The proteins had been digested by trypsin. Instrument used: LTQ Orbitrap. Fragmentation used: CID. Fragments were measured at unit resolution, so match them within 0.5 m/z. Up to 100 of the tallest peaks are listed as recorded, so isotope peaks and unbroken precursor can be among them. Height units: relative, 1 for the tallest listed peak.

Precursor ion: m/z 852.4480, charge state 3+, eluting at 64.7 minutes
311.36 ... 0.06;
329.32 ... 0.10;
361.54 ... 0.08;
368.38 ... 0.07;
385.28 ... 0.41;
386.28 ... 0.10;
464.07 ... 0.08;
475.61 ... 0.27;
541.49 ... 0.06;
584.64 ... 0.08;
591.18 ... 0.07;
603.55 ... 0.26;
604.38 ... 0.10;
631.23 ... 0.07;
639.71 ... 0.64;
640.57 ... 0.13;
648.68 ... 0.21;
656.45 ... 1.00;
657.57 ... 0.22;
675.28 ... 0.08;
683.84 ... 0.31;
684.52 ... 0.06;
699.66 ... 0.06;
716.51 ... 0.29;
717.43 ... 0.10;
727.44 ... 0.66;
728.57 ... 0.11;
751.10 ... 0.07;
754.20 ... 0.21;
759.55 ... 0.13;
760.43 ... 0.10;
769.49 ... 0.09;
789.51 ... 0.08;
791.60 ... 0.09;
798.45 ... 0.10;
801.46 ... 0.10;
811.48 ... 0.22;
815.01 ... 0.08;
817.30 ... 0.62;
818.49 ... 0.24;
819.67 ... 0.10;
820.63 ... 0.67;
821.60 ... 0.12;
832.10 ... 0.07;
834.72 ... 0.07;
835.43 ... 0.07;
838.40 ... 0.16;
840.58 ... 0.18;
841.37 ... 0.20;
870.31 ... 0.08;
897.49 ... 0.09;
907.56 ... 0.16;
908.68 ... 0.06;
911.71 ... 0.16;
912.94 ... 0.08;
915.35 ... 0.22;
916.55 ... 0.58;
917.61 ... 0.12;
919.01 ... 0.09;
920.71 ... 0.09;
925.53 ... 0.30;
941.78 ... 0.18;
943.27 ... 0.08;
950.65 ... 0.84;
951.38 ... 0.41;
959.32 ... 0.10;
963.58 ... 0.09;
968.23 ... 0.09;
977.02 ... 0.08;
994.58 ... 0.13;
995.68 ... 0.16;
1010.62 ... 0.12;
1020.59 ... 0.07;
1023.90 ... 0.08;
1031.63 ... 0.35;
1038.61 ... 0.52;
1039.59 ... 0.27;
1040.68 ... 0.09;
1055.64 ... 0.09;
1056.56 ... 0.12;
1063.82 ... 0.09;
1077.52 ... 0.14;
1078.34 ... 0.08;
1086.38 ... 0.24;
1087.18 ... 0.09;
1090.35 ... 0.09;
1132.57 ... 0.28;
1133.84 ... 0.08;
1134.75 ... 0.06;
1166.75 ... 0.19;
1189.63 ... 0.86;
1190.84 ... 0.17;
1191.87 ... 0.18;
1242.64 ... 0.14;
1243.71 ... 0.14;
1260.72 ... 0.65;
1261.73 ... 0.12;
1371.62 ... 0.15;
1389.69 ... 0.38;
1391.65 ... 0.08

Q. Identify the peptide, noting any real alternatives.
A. RIDGVDAPTLKEAGTDVTIQNWR
Probability: 99%

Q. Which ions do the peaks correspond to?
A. 368.38 b3-NH3, 385.28 b3, 386.28 b3 13C, 541.49 b5, 648.68 b12(2+), 656.45 b6, 657.57 b6 13C, 683.84 b13(2+), 716.51 y5, 717.43 y5 13C, 727.44 b7, 728.57 b7 13C, 759.55 y13(2+), 811.48 b16-H2O(2+), 817.30 y6, 818.49 y6 13C, 820.63 b16(2+), 870.31 b17(2+), 907.56 b9-H2O, 908.68 b9-H2O 13C, 911.71 b18-H2O(2+), 915.35 y16(2+), 916.55 y7, 917.61 y7 13C, 920.71 b18(2+), 925.53 b9, 950.65 y17(2+), 968.23 b19-H2O(2+), 977.02 b19(2+), 1010.62 a10, 1020.59 b10-H2O, 1031.63 y8, 1038.61 b10, 1039.59 b10 13C, 1086.38 y20(2+), 1132.57 y9, 1166.75 b11, 1189.63 y10, 1260.72 y11, 1261.73 y11 13C, 1389.69 y12

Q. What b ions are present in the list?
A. b3, b5, b6, b7, b9, b10, b11, b12, b13, b16, b17, b18 and b19.